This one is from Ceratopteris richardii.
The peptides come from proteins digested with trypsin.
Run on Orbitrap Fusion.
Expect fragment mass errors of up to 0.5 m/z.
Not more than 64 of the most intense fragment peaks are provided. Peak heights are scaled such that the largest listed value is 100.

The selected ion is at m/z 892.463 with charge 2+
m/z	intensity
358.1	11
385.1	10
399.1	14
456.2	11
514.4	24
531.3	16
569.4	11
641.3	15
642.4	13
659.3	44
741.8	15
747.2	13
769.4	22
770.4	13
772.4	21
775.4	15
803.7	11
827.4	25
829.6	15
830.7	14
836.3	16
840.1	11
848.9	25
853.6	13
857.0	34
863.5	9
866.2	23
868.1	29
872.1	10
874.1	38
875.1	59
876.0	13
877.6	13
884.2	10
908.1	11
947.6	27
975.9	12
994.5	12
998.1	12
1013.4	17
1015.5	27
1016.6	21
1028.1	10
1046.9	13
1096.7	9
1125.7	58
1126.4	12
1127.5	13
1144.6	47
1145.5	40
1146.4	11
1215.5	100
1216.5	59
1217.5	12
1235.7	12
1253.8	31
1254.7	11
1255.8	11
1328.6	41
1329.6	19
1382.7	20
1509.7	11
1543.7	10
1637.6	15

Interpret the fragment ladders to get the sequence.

The neutral mass calculated from the precursor m/z 892.463 and charge 2+ is 1782.911 Da.

y series (read from the C-terminus; start 19.018, water plus a proton):
y(n) 531.3: +512.3 = a stretch of undetermined residues
y(n) 659.3: +128.0 = K/Q
y(n) 772.4: +113.1 = L/I
y(n) 1015.5: +243.1 = a gap that could be D + K/Q, or E + N, or G + W, or R + S
y(n) 1144.6: +129.1 = E
y(n) 1215.5: +70.9 = A
y(n) 1328.6: +113.1 = L/I
Subtract the last y ion from the whole peptide (MH+): 455.3 = a stretch of undetermined residues

b ladder as read from the N-terminus, with a proton (1.007) as the base:
b(n) 456.2: +455.2 = a stretch of undetermined residues
b(n) 569.4: +113.2 = L/I
b(n) 769.4: +200.0 = a gap that could be A + E, or L/I + S, or T + V
b(n) 1125.7: +356.3 = a stretch of undetermined residues
b(n) 1509.7: +384.0 = a stretch of undetermined residues
What remains between the final b ion and the whole peptide (MH+, less water)? 256.2 = perhaps K/Q + K/Q

b 1509.7 plus y 531.3 differs from the neutral mass plus two protons by 256.1 = perhaps K/Q + K/Q

What the steps support is (455.2 Da)LAE(243.1 Da)L(K/Q)(256.1 Da)(256.2 Da); they leave the rest open. Any L could be I.

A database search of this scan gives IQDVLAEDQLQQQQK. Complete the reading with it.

Gap 455.2 -> IQDV (455.238)
Gap 243.1 -> DQ (243.086)
Gap 256.1 -> QQ (256.117)
Gap 256.2 -> QK (256.154)
Whole peptide: calculated 1782.911 Da, measured 1782.911.

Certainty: 99%
Marked peaks:
531.3,y4
659.3,y5
772.4,y6
1015.5,y8
1144.6,y9
1215.5,y10
1328.6,y11
456.2,b4
569.4,b5
769.4,b7
1125.7,b10
1509.7,b13
641.3,y5-H2O
1127.5,y9-NH3
994.5,b9-H2O
1235.7,b11-H2O
770.4,b7 M+1
1016.6,y8 M+1
1145.5,y9 M+1
1216.5,y10 M+1
1329.6,y11 M+1